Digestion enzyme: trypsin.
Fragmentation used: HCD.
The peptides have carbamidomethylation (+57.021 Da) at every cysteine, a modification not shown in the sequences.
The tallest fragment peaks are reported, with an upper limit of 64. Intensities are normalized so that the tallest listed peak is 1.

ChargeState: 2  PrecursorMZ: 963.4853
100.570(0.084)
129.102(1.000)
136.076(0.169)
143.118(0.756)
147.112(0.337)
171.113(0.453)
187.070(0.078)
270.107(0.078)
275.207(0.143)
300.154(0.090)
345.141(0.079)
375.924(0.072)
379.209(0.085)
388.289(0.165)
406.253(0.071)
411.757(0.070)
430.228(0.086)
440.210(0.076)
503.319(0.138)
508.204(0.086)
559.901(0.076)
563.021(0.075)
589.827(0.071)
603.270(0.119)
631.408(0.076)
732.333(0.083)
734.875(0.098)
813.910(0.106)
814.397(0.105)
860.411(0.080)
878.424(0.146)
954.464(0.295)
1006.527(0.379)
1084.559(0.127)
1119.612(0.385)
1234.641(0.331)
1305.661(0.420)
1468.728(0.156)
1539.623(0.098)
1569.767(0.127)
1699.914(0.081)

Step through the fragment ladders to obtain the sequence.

Charge 2+ and m/z 963.4853 put the neutral mass of the precursor at 1924.956 Da.

y series, read from the C-terminus, starting from water plus a proton (19.018):
y1 147.112: +128.094 = K
y2 275.207: +128.095 = K
y3 388.289: +113.082 = L/I
y4 503.319: +115.030 = D
y5 631.408: +128.089 = K
y? 1006.527: +375.119 = an unresolved gap
y? 1119.612: +113.085 = L/I
y? 1234.641: +115.029 = D
y? 1305.661: +71.020 = A
y? 1468.728: +163.067 = Y
y? 1569.767: +101.039 = T
Gap between the last y ion and the whole peptide (MH+): 356.20 = an unresolved gap

b ladder (N-terminus first), start = proton (1.007):
b2 171.113: +170.106 = a gap (could be A + V, or G + L/I, in either order)
b3 300.154: +129.041 = E

b 300.154 plus y 1569.767 differs from the neutral mass plus two protons by 57.05 = G

Reading, N- to C-terminus: (170.106 Da)EGTYADL(375.119 Da)KDLKK (unresolved stretches are given as masses). Read L as L or I.

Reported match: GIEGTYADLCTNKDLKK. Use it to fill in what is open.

GI accounts for the 170.106 gap (calc. 170.106).
C[+57.0215]TN accounts for the 375.119 gap (calc. 375.121).
Calculated mass 1924.956 Da; observed 1924.956 Da.

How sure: 0.99
Peaks accounted for:
- y1-H2O, 129.102
- immonium Y, 136.076
- a2, 143.118
- y1, 147.112
- b2, 171.113
- internal EG, 187.070
- y2, 275.207
- b3, 300.154
- y3, 388.289
- b5-H2O, 440.210
- y4, 503.319
- b6-H2O, 603.270
- y5, 631.408
- y12^2+, 734.875
- y14^2+, 813.910
- y15^2+, 878.424
- parent-H2O^2+, 954.464
- y8, 1006.527
- y9, 1119.612
- y10, 1234.641
- y11, 1305.661
- y12, 1468.728
- y13, 1569.767